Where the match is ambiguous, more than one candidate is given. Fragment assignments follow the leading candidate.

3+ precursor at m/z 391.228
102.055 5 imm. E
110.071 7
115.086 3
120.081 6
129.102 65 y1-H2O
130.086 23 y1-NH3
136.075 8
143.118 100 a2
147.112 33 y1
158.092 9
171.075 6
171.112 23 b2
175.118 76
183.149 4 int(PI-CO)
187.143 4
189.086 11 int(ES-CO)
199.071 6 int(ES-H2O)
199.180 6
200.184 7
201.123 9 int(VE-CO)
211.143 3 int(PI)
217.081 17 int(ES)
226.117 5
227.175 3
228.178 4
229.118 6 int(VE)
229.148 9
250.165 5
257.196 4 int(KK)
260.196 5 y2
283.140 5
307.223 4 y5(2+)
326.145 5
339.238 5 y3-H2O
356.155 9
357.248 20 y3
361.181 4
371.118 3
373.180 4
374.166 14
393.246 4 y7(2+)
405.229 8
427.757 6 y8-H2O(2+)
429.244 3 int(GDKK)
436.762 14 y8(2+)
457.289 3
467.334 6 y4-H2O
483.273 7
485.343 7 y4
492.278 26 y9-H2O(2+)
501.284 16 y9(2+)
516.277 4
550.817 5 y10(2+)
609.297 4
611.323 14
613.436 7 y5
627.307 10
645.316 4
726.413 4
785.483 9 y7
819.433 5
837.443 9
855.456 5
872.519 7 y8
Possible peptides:
1. AVESGDKKPIK, probability 0.99
Modified residues: none | Elemental formula: C51H90N14O17 | Bond coverage: 9 of 10 | Species: Vibrio cholerae | Precursor neutral mass: 1170.662 Da

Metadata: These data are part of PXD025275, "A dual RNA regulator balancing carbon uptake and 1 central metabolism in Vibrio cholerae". The sample comes from Vibrio cholerae O1 biovar El Tor str. N16961. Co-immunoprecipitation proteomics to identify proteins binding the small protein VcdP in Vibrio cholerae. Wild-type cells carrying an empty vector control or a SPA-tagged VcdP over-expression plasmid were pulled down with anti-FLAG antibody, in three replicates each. Anti-FLAG co-immunoprecipitation from mid-log LB cultures; SP3 cleanup, reduction, alkylation, trypsin digestion; nanoLC on Acclaim PepMap C18 (50 cm) coupled to Q Exactive Plus; Proteome Discoverer SequestHT search. Experimental condition: material: cell lysate immunoprecipitate; genotype: wild type with SPA-tagged vcdP over-expression plasmid; treatment: anti-FLAG pull-down; medium: LB; time: mid-log phase. The proteins were cleaved with trypsin. Peptides were fragmented with HCD and the spectra were recorded on Q Exactive Plus.